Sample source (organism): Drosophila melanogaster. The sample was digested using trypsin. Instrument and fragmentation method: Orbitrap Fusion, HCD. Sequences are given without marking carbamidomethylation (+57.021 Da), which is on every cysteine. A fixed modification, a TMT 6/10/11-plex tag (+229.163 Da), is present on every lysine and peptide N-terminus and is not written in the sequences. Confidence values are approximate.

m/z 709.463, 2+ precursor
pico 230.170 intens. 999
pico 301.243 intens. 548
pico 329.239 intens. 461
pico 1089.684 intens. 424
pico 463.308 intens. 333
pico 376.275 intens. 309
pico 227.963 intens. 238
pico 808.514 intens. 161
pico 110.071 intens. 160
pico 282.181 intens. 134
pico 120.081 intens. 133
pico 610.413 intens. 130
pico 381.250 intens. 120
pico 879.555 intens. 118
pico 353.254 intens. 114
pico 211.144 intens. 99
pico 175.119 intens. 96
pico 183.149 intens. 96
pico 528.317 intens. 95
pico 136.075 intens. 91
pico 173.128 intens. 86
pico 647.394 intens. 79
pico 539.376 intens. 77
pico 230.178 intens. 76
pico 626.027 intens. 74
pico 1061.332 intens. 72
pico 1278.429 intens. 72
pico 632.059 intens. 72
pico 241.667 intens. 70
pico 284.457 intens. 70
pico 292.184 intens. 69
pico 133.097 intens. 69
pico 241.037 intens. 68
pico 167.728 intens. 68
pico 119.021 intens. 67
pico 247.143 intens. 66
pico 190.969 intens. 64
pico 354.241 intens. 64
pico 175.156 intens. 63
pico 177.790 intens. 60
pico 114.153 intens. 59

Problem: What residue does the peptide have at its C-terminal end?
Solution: K, lysine.

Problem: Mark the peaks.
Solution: immonium F (120.08); int PL-CO (183.15); int PL (211.14); intact tag (230.17); int VF (247.14); int PLA (282.18); a1 (301.24); b1 (329.24); y1 (376.28); int PLAV (381.25); y2 (463.31); int PLAVF (528.32); b3 (539.38); b4 (610.41); y5 (808.51); y6 (879.56); y8 (1089.68)

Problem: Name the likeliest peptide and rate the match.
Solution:
1. VPLAVFVSK [0.99]

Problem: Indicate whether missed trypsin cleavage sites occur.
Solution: The peptide contains none.

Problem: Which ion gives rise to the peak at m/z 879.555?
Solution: The m/z 879.555 peak is y6, meaning the last 6 residues (AVFVSK), charge 1+.

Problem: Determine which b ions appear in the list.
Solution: b1, b3 and b4.